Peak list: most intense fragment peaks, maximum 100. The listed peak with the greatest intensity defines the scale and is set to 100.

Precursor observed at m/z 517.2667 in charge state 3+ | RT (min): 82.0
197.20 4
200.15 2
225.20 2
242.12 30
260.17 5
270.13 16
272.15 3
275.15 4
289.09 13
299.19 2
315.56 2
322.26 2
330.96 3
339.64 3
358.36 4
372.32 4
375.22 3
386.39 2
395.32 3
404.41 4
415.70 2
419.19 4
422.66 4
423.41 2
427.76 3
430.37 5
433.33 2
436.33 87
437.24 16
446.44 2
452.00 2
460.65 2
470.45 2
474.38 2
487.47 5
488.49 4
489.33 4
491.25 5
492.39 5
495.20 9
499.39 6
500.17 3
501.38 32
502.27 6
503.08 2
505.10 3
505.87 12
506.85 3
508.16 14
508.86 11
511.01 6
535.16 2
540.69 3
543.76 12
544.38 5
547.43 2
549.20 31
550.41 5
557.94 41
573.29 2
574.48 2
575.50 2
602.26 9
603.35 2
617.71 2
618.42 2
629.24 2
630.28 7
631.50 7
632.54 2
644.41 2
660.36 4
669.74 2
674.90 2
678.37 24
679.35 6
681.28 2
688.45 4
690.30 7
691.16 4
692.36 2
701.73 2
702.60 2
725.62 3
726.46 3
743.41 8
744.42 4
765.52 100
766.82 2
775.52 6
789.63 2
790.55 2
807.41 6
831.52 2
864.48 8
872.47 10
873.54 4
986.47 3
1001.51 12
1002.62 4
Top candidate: VAKTDDLEELFNR, probability 99%
Mods: none | Elemental formula: C67H108N18O24 | Theoretical neutral mass: 1548.7784 Da | Error: -0.1 ppm | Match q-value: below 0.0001 | Order not shown by the fragments: V1-K3, T4-D6, N12-R13
Fragment matches: y2-NH3+ at 272.15 | y2+ at 289.09 | b3+ at 299.19 | y3-NH3+ at 419.19 | y3+ at 436.33 | y3+ isotope at 437.24 | b9++ at 501.38 | y4+ at 549.20 | b10++ at 557.94 | b6+ at 630.28 | y5-H2O+ at 660.36 | y5+ at 678.37 | b7+ at 743.41 | b7+ isotope at 744.42 | y6+ at 807.41 | b8+ at 872.47 | b8+ isotope at 873.54 | b9+ at 1001.51 | b9+ isotope at 1002.62

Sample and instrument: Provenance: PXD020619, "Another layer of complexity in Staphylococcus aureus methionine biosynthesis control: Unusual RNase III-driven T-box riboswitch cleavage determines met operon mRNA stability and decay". This one is from Staphylococcus aureus subsp. aureus str. Newman. Digest: trypsin. Fragmentation technique: CID. MS2 resolution: low (0.5 m/z tolerance).